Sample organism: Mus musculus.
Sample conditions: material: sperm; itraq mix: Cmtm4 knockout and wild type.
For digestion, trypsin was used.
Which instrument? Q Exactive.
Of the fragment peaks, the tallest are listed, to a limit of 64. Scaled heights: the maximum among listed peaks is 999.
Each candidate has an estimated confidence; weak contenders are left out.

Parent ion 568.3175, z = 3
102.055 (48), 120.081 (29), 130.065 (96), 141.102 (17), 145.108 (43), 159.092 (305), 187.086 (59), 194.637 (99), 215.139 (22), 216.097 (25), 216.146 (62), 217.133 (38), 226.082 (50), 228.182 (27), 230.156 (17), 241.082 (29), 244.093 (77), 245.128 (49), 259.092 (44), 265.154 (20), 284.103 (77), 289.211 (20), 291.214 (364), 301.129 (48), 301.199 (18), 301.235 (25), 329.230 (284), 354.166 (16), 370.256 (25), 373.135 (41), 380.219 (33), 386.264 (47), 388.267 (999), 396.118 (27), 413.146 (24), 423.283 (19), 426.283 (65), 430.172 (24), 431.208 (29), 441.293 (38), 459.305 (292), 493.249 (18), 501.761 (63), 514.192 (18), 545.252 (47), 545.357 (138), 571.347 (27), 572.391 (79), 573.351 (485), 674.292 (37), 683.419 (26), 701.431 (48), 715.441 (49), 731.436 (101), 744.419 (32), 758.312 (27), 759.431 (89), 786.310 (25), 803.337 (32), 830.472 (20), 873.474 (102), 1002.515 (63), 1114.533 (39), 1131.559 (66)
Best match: (itraq4)-ALPFWNEEIAPK(itraq4)
Reliability: 0.99
Alternatives: none
Modified residues: an iTRAQ 4-plex tag on the N-terminus and an iTRAQ 4-plex tag on K12; Theoretical neutral mass: 1701.9334 Da; Error: -1.6 ppm; Explained intensity: 85%; Protein: Phosphoglycerate mutase 2 (Pgam2, O70250); Position in protein: 163-174; Observed mass: 1701.931 Da; Order taken from the database: none
Explained peaks:
- 102.055: immonium E
- 120.081: immonium F
- 145.108: tag ion
- 159.092: immonium W
- 194.637: y2^2
- 216.097: internal-NE-28
- 216.146: b1
- 217.133: internal-PF-28
- 226.082: internal-NE-18
- 230.156: y3^2
- 241.082: internal-EE-18
- 244.093: internal-NE
- 245.128: internal-PF
- 259.092: internal-EE
- 291.214: y1
- 301.129: internal-WN
- 301.235: a2
- 329.230: b2
- 370.256: y2-18
- 373.135: internal-NEE
- 388.267: y2
- 426.283: b3
- 430.172: internal-WNE
- 431.208: internal-PFW
- 441.293: y3-18
- 459.305: y3
- 545.252: internal-PFWN
- 545.357: a4
- 572.391: y4
- 573.351: b4
- 674.292: internal-PFWNE
- 683.419: y5-18
- 701.431: y5
- 731.436: a5
- 759.431: b5
- 803.337: internal-PFWNEE
- 830.472: y6
- 873.474: b6
- 1002.515: b7
- 1114.533: b8-17
- 1131.559: b8